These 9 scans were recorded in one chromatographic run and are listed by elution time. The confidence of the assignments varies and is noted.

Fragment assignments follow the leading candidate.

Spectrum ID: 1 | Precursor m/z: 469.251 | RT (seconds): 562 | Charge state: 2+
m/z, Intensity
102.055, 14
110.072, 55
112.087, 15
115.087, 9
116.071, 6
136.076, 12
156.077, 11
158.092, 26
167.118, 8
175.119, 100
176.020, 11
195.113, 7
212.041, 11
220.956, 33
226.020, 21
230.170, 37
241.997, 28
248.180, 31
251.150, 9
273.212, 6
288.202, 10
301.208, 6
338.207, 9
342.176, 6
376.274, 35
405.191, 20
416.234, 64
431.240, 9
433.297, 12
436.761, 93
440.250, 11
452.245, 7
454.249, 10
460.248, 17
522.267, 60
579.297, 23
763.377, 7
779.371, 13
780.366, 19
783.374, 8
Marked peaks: nothing assigned
Proposed sequence: unknown

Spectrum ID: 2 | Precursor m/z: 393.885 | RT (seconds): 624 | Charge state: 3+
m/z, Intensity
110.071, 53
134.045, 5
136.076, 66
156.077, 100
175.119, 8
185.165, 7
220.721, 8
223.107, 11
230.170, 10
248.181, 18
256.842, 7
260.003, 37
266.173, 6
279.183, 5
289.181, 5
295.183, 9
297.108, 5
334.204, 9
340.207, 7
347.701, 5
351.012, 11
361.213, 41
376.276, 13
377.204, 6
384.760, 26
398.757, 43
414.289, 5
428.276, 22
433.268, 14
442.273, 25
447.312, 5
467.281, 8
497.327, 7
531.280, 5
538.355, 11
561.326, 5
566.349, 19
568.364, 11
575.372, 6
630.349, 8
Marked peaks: nothing assigned
Proposed sequence: no reliable match

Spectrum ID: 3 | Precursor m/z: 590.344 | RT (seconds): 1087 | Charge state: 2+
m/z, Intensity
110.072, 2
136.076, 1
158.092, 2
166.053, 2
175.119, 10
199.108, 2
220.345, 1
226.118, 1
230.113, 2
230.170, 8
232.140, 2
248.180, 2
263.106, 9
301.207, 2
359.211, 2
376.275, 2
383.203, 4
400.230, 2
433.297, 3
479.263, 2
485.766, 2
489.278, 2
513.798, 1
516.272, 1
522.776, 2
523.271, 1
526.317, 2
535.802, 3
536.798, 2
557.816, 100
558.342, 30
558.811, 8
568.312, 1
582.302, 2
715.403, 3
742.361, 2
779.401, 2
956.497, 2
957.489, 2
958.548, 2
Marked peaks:
230.170 → whole tag
359.211 → b1
376.275 → y1
433.297 → y2
558.342 → parent-CH4SO++
Proposed sequence: (tmt)-EAGM(ox)LGK(tmt) - 40%

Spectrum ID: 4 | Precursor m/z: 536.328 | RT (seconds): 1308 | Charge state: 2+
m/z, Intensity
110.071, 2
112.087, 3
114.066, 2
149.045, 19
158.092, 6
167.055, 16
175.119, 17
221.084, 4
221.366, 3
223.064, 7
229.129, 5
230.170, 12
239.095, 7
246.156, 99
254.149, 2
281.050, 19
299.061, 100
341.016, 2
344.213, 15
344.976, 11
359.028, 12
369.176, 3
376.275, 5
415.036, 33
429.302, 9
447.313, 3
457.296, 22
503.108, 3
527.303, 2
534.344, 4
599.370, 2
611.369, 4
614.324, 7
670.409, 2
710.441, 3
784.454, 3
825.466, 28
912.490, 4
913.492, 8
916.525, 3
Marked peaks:
112.087 → immonium R-NH3
158.092 → y1-NH3
175.119 → y1
230.170 → whole tag
344.213 → b2
429.302 → a3
457.296 → b3
599.370 → b5
670.409 → b6
784.454 → b7
Proposed sequence: (tmt)-GGLAAANLR - 85%
Probable second peptide in the scan: (tmt)-NLPGVDAR/2 at m/z 535.81, with y2 246.156, b4 611.369, y6 614.324, b5 710.441, b6 825.466

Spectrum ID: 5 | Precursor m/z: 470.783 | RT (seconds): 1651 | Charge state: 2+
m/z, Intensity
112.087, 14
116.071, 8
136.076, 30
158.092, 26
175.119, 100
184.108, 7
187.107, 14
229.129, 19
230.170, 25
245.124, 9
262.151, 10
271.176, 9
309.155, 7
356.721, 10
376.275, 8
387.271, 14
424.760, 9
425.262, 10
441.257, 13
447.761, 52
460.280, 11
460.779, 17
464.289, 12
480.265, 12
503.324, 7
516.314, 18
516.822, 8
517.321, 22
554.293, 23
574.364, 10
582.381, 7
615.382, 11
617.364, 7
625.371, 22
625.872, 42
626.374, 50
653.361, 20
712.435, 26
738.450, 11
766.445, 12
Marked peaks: nothing assigned
Proposed sequence: unknown

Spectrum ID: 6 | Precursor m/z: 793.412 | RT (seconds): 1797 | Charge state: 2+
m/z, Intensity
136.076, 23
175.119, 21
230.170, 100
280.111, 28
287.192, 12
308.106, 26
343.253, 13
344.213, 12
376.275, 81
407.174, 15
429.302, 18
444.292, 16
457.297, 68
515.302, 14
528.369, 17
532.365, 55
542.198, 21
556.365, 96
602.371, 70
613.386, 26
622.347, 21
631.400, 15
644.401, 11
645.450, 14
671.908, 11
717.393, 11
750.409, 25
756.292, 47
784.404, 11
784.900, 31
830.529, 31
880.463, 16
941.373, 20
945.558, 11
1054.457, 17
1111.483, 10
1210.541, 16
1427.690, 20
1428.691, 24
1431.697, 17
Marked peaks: nothing assigned
Proposed sequence: no confident match

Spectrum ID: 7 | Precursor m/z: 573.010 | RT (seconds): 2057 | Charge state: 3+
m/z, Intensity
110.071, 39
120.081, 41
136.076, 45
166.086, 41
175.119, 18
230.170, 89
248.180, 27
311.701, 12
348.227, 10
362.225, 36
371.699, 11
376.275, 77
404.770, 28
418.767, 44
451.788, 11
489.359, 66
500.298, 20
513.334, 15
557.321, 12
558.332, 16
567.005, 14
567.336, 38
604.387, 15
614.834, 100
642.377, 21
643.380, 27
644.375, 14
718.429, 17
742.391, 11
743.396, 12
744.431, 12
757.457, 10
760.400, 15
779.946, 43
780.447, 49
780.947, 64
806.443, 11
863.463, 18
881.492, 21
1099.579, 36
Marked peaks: nothing assigned
Proposed sequence: unassigned

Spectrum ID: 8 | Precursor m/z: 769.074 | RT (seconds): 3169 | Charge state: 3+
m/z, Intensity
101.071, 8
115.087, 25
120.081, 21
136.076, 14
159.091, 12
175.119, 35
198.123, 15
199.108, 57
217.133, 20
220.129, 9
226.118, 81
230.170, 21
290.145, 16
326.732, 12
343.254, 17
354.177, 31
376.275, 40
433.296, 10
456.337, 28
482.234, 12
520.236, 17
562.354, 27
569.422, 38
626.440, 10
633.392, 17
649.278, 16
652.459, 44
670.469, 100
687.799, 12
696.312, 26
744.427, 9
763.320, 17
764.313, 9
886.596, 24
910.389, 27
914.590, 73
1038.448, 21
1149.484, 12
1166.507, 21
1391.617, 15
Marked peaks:
175.119 → y1
230.170 → whole tag
290.145 → y2
Proposed sequence: (tmt)-SVVPDVALIDPALTM(ox)TM(ox)DR - 15%; (tmt)-DGM(ox)SIVDSALYAARMRFR via the M+1 peak - 10%

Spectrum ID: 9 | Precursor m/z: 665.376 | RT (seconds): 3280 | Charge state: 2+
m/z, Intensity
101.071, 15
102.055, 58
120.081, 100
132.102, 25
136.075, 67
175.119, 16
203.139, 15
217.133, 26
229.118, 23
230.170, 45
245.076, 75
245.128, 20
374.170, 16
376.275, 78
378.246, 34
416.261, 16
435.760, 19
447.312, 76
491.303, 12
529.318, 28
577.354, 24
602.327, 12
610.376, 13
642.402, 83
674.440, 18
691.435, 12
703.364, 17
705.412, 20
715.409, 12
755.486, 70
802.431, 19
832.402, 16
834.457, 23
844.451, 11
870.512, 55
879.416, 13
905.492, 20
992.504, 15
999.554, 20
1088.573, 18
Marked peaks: nothing assigned
Proposed sequence: not identified

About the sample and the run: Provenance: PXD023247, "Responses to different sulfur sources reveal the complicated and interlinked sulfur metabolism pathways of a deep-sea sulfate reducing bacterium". The sample material stems from Oceanidesulfovibrio marinus. Cells lysed by sonication in 8 M urea; reduced, alkylated, trypsin digested; TMT labelled, pooled; high-pH reverse-phase fractionation; nanoLC-MS/MS on Q Exactive Plus, NSI positive mode, data-dependent acquisition. Experimental condition: run type: fraction series; strain: CS1; material: cells. Digestion of the proteins employed trypsin. MS instrument: Q Exactive Plus | fragmentation: HCD.